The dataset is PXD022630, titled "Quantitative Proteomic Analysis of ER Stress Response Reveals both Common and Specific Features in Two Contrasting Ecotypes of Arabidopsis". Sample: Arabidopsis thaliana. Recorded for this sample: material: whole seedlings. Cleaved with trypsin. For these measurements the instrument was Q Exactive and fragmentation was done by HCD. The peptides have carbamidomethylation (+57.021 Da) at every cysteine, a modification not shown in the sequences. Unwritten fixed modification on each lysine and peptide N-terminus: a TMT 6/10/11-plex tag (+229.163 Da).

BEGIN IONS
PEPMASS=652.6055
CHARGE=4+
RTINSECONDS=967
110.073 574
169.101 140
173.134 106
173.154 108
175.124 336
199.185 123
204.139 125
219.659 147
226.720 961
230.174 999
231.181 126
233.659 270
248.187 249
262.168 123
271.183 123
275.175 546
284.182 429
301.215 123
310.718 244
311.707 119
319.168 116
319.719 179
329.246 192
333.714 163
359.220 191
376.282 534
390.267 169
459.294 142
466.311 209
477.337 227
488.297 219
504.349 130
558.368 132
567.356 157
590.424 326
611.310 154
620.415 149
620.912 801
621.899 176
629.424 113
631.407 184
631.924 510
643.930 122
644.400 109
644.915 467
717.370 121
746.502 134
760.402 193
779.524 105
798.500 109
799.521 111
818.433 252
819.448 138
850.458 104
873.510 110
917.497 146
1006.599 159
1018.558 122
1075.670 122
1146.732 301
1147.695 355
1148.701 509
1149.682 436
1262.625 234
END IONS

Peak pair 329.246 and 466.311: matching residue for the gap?
The step is 137.065; histidine (H) has residue mass 137.059 and matches it.

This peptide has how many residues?
Residues: 21.

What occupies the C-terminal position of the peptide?
Arginine [R].

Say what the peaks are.
| m/z | ion |
|---|---|
| 175.12 | y1+ +R |
| 488.30 | y4+ +EIA |
| 717.37 | y6+ +ND |
| 818.43 | y7+ +T |
| 917.50 | y8+ +V |
| 1018.56 | y9+ +T |
| 1262.63 | y11+ +DE |
| 760.40 | y20+++ |
| 329.25 | b1+ +V |
| 466.31 | b2+ +H |
| 233.66 | b2++ |
| 567.36 | b3+ +T |
| 284.18 | b3++ |
| 333.71 | b4++ +V |
| 779.52 | b5+ +L |
| 390.27 | b5++ |
| 275.18 | b3-H2O++ |
| 110.07 | Imm-H |
| 230.17 | whole tag |
| 231.18 | whole tag isotope |
| 819.45 | y7+ isotope |

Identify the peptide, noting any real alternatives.
VHTVLISTQHDETVTNDEIAR (confidence 99%)